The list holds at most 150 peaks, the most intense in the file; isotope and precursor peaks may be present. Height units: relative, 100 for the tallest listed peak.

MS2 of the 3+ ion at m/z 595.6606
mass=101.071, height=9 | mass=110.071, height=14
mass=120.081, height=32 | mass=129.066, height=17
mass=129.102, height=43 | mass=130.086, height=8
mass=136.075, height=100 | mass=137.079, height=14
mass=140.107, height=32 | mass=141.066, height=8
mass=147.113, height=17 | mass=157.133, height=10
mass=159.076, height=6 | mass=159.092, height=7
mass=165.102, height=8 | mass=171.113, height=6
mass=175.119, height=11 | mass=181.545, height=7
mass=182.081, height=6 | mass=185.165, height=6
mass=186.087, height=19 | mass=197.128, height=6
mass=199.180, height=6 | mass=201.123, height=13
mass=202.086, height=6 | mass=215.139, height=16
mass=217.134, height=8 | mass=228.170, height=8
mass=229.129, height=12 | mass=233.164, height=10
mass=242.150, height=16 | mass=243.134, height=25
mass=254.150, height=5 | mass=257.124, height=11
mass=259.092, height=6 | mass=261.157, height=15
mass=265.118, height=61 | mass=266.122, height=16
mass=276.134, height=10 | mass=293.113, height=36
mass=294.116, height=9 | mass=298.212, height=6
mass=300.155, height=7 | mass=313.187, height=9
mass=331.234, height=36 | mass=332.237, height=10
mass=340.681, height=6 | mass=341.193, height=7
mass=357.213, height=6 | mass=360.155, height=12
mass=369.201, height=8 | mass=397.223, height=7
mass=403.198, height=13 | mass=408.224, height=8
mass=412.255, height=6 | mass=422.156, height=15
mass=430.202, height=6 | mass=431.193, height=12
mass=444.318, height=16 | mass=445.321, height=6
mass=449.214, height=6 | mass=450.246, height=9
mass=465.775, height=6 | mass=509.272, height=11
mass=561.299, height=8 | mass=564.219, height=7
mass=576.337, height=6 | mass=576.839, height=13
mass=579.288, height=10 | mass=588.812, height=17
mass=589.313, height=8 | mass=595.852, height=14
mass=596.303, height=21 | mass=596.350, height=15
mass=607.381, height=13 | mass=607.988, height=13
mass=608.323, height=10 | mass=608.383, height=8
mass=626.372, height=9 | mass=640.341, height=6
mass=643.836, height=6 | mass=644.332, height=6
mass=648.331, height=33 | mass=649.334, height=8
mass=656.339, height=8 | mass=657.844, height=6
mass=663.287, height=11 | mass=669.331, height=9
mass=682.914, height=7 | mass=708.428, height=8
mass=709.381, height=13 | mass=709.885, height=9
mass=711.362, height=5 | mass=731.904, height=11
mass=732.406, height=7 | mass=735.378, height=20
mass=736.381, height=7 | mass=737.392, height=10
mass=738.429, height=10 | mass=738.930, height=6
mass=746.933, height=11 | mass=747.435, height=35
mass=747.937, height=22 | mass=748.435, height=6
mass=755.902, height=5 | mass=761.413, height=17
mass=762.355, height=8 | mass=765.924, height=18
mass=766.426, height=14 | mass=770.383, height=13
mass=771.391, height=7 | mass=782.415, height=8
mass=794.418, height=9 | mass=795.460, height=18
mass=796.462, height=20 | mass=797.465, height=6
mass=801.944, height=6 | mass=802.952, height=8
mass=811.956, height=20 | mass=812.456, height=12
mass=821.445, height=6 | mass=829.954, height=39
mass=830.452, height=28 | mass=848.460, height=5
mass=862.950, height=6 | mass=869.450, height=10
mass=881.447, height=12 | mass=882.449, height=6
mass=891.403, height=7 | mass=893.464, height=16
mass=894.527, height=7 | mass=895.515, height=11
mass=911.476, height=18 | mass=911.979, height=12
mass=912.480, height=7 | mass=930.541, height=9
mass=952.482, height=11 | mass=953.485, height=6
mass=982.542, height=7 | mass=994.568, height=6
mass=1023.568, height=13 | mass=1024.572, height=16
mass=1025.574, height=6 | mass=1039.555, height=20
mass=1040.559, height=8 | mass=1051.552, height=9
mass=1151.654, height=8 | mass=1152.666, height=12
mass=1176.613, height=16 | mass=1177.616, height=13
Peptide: YEEIVKEVSTYIK(+56.03)K
Reliability: 0.90
Mods: propionylation on K13
Chemical formula: C83H133N17O26
Calculated monoisotopic mass: 1783.9608 Da
Precursor mass error: -0.4 ppm
Intensity explained: 26%
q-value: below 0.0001
Marked peaks:
y1 +K: 147.113
y2 +K(+56.03): 331.234
y3 +I: 444.318
y4 +Y: 607.381
y5 +T: 708.428
y6 +S: 795.460
y7 +V: 894.527
y8 +E: 1023.568
y9 2+ +K: 576.337
y12 2+ +EIV: 746.933
b2 +YE: 293.113
b3 +E: 422.156
y1-H2O: 129.102
y1-NH3: 130.086
a2: 265.118
int VKE: 357.213
Imm-Y: 136.075
Imm-Y isotope: 137.079
a2 isotope: 266.122
b2 isotope: 294.116
y2 isotope: 332.237
y3 isotope: 445.321
y4 isotope: 608.383
y8 isotope: 1024.572
y8 2nd isotope: 1025.574

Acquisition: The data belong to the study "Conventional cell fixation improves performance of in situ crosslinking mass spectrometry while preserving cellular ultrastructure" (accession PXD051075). Species listed for the study: Escherichia coli and Homo sapiens. The sample: strain: A549; material: cells; treatment: 4% formaldehyde fixation; dose: 1 mM labeling reagent; time: 30 min labeling; medium: Ham's F-12K with 10% FBS. Digested with trypsin. The peptide ions were fragmented by HCD; the mass spectrometer was Orbitrap Eclipse.